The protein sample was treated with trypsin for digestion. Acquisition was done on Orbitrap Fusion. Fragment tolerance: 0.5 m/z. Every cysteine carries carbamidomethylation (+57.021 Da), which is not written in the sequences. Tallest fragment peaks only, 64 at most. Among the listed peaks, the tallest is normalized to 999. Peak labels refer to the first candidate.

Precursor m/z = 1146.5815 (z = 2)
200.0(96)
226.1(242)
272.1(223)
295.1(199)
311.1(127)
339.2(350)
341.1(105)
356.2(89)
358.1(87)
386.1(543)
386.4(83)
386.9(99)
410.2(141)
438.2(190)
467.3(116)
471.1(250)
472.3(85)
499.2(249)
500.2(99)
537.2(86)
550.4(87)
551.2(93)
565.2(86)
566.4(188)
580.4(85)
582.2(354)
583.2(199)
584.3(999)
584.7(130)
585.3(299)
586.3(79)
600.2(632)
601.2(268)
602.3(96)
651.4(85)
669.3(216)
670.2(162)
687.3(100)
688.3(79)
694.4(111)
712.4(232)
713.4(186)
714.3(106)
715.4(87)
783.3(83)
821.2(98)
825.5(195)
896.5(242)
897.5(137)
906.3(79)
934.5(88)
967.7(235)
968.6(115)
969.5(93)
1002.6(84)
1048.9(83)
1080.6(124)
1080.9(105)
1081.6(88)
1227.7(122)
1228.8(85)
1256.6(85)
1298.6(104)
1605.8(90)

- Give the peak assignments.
  584.3 [y5]; 712.4 [y6]; 825.5 [y7]; 896.5 [y8]; 967.7 [y9]; 1080.6 [y10]; 1227.7 [y11]; 1605.8 [y14]; 272.1 [b2]; 386.1 [b3]; 499.2 [b4]; 600.2 [b5]; 687.3 [b6]; 341.1 [y3-18]; 566.4 [y5-18]; 694.4 [y6-18]; 582.2 [b5-18]; 669.3 [b6-18]; 358.1 [a3]; 471.1 [a4]; 906.3 [a8]; 500.2 [b4+i]; 601.2 [b5+i]; 897.5 [y8+i]; 968.6 [y9+i]; 1228.8 [y11+i]

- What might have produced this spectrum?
  [Gln->pyro-Glu]-QCNLTSCSMFLAALKPQLVK
Posterior probability: 99%

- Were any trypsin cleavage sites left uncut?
  No missed cleavages.

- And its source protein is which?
  Lysozyme (Tery_3633, Q10YH6), residues 203 to 222.

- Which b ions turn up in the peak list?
  b2, b3, b4, b5 and b6.

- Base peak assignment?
  At m/z 584.3: y5, corresponding to the last 5 residues (PQLVK), charge 1+.